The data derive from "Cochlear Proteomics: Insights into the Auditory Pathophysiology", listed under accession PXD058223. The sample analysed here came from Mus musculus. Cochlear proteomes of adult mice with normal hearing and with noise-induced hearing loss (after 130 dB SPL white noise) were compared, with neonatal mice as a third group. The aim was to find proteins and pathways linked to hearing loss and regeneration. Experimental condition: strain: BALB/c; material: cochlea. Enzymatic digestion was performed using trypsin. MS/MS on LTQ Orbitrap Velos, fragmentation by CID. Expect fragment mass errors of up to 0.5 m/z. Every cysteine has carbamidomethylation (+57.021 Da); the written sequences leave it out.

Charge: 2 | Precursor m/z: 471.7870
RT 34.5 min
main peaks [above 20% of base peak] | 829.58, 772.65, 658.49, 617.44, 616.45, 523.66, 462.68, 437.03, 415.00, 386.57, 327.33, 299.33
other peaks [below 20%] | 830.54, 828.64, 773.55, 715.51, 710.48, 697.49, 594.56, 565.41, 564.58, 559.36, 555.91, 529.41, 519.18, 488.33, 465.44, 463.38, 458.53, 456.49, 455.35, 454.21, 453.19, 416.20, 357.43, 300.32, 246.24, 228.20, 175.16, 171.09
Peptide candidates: {"IGGVGALEVK": 0.99}
Modifications: none | Precursor error: +5.2 ppm | Bonds covered: 7 of 9 | From protein: Alpha-tectorin (Tecta, O08523) | Organism: Mus musculus | Order taken from the database: L7-E8, V9-K10
Fragment matches:
b2 171.09
b3 228.20
y2 246.24
a4 299.33
b4 327.33
b6 455.35
precursor-18^2+ 462.68
y4 488.33
y5 559.36
y6 616.45
y6 M+1 617.44
b8 697.49
y7 715.51
y8 772.65
y8 M+1 773.55
y9 829.58
y9 M+1 830.54